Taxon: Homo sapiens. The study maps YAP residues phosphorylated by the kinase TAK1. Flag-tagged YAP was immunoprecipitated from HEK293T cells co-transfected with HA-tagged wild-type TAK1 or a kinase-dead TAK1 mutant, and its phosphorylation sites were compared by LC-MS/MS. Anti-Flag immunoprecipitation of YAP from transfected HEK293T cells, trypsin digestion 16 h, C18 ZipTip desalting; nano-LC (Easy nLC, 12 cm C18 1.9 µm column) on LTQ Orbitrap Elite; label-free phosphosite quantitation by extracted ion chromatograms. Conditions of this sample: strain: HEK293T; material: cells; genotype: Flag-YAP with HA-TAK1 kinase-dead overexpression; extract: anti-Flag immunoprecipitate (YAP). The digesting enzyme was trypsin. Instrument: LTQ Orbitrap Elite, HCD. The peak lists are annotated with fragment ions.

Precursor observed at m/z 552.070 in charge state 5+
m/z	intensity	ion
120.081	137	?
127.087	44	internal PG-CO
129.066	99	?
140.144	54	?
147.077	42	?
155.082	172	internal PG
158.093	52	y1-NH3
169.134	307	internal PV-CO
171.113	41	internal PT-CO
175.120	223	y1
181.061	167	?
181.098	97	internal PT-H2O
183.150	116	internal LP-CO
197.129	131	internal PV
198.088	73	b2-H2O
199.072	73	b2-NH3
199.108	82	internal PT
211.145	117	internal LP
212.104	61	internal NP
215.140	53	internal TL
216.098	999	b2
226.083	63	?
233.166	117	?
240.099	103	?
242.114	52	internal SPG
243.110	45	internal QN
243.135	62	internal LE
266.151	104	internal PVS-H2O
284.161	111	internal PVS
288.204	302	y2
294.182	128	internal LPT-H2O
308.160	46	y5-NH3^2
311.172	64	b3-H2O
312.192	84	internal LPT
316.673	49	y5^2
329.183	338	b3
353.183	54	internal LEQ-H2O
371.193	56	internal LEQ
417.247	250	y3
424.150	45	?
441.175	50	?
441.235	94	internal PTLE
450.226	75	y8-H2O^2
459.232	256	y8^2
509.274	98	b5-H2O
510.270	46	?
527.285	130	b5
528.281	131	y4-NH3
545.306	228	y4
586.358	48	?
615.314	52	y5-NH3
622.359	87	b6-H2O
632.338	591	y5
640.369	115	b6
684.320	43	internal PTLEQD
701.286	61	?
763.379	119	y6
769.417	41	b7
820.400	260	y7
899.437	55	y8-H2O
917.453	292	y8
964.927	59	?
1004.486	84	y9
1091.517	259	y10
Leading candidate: SQLPTLEQDGGTQNPVSSPGMSQELR (confidence 0.99)
Molecular formula: C113H186N34O44S; Calculated mass: 2755.3083 Da; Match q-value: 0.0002; Protein match: Transcriptional coactivator YAP1 (YAP1, P46937); Protein positions: 350-375; Species: Homo sapiens; Precursor neutral mass: 2755.314 Da; Residues whose order the peaks leave open: S1-Q2, P4-T5, Q8-V16